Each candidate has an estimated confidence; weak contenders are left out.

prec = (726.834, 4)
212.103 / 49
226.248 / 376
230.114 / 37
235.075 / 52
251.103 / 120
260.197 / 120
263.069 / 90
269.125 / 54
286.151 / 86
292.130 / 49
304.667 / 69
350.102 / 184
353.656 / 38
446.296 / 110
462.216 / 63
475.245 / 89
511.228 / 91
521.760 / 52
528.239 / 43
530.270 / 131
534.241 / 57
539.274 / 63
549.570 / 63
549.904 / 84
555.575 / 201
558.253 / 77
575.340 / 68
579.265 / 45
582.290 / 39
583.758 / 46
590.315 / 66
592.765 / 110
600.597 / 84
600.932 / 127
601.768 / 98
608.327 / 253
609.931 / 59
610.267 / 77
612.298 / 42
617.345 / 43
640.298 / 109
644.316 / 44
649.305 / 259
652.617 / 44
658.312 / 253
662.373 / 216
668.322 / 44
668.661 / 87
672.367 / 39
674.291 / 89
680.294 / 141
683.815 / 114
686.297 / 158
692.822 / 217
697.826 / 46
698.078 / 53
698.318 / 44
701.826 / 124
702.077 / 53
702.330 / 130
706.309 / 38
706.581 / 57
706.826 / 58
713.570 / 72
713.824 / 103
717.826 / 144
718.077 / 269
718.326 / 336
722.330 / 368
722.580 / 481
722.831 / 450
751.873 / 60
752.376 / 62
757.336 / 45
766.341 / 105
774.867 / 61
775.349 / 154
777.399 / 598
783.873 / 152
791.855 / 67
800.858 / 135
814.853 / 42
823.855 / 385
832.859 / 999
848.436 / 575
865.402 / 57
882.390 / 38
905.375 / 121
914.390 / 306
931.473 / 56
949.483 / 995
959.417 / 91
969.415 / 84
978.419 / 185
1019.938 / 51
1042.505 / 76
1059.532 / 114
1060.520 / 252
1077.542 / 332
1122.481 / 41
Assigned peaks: y2 (260.20); y4 (446.30); y5 (575.34); y6 (662.37); y7 (777.40); y8 (848.44); y9 (949.48); y9^2 (475.25); y10 (1077.54); y10^2 (539.27); b2 (286.15); b5 (706.31); b5^2 (353.66); b9^2 (558.25); b10^2 (601.77); b11^2 (658.31); b12^2 (701.83); b13^2 (775.35); b14^2 (832.86); b14^3 (555.58); b15^2 (914.39); b15^3 (609.93); b16^2 (978.42); b16^3 (652.62); b17^3 (686.30); y9-H2O (931.47); y10-H2O (1059.53); y10-NH3 (1060.52); y10-H2O^2 (530.27); y11-NH3^2 (612.30); b2-NH3 (269.13); b5-H3PO4 (608.33); b5-H3PO4^2 (304.67); b10-H2O^2 (592.77); b11-H2O^2 (649.31); b12-H2O^2 (692.82); b13-H2O^2 (766.34); b14-H3PO4^2 (783.87); b14-H2O^2 (823.86); b15-H3PO4^2 (865.40); b16-H2O^2 (969.42); b17-H2O^2 (1019.94); precursor-H2O^4 (722.33); precursor-NH3^4 (722.58); int QT-H2O (212.10); int QT (230.11); int SM[+15.9949] (235.08); int M[+15.9949]D (263.07); int YQ (292.13); int SM[+15.9949]D (350.10); b15^3 13C (610.27); b12^2 13C (702.33); precursor-NH3^4 13C (722.83)
Potential peptides:
1. ERPRS[+79.9663]PPTNSLSM[+15.9949]DYQTADSESVLK, probability 99%
Mods: phosphorylation on S5 and oxidation on M13 | Formula: C117H191N34O48PS | Intensity explained: 71% | Bonds covered: 16 of 24

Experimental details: Organism(s): Arabidopsis thaliana. Conditions of this sample: strain: Col-0; genotype: wild type; material: shoot; treatment: abscisic acid (ABA); dose: 50 µM; time: 90 min; extract: phosphopeptide enrichment (HAMMOC). Proteins were digested with trypsin. Acquisition: HCD on Q Exactive.